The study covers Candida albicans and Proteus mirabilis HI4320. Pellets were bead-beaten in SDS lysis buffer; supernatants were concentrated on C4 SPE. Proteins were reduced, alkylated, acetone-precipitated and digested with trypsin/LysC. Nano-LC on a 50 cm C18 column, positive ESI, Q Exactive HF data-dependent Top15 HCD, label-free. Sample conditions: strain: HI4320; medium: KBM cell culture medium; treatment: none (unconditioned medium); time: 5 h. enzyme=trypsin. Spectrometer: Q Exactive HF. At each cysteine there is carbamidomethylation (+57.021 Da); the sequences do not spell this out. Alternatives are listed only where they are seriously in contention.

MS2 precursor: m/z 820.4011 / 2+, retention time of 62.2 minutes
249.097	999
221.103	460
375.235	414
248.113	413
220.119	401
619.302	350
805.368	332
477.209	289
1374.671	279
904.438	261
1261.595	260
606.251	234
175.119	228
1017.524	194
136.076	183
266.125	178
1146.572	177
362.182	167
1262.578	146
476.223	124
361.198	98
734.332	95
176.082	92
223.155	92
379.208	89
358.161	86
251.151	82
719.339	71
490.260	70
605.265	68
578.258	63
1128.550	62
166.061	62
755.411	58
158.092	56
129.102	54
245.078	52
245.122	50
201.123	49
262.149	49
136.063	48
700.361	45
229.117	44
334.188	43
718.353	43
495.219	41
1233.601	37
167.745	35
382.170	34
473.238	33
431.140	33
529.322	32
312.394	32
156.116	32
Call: QHLDELVADEDLSR
Match confidence: 99%
Competing matches: none
PTMs: none
Formula: C68H110N20O27
Calculated mass: 1638.7849 Da
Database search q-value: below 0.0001
Precursor neutral mass: 1638.788 Da
Residues the ladder does not order: Q1-H2
Explained peaks: 175.119 [y1+], 262.149 [y2+], 375.235 [y3+], 490.260 [y4+], 619.302 [y5+], 734.332 [y6+], 805.368 [y7+], 904.438 [y8+], 1017.524 [y9+], 1146.572 [y10+], 1261.595 [y11+], 1374.671 [y12+], 266.125 [b2+], 379.208 [b3+], 158.092 [y1-NH3+], 245.122 [y2-NH3+], 473.238 [y4-NH3+], 1128.550 [y10-H2O+], 248.113 [b2-H2O+], 249.097 [b2-NH3+], 361.198 [b3-H2O+], 362.182 [b3-NH3+], 476.223 [b4-H2O+], 477.209 [b4-NH3+], 605.265 [b5-H2O+], 606.251 [b5-NH3+], 718.353 [b6-H2O+], 719.339 [b6-NH3+], 201.123 [LS internal], 223.155 [HL-CO internal], 229.117 [LD internal], 245.078 [DE internal], 251.151 [HL internal], 358.161 [LDE internal], 431.140 [ADED internal], 495.219 [HLDE internal]